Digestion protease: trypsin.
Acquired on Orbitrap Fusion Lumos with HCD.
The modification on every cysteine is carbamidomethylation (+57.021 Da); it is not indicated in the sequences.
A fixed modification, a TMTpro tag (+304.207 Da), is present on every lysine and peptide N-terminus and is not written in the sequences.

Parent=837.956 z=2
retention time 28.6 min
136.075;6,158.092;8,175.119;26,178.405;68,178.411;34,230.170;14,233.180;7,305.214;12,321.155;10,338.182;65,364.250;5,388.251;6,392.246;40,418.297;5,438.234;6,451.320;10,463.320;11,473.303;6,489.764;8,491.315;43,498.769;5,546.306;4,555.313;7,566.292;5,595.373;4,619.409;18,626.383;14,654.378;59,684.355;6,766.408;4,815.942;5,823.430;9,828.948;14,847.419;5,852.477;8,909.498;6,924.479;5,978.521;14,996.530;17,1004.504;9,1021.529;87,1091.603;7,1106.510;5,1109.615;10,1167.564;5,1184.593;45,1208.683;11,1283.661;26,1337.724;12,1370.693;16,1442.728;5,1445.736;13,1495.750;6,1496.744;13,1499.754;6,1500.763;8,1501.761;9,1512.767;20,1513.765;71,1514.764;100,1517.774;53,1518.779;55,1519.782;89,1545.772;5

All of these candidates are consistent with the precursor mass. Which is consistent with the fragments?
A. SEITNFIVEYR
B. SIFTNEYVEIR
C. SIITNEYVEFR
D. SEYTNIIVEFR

Candidate A, SEITNFIVEYR.

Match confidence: high
Fragment ions:
* 175.119 = y(1)
* 338.182 = y(2)
* 566.292 = y(4)
* 1283.661 = y(10)
* 392.246 = b(1)
* 996.530 = b(6)
* 1109.615 = b(7)
* 1208.683 = b(8)
* 1337.724 = b(9)
* 158.092 = y(1)-NH3
* 321.155 = y(2)-NH3
* 978.521 = b(6)-H2O
* 1091.603 = b(7)-H2O
* 364.250 = a(1)
* 828.948 = p-H2O²⁺
* 136.075 = immonium Y
* 305.214 = whole tag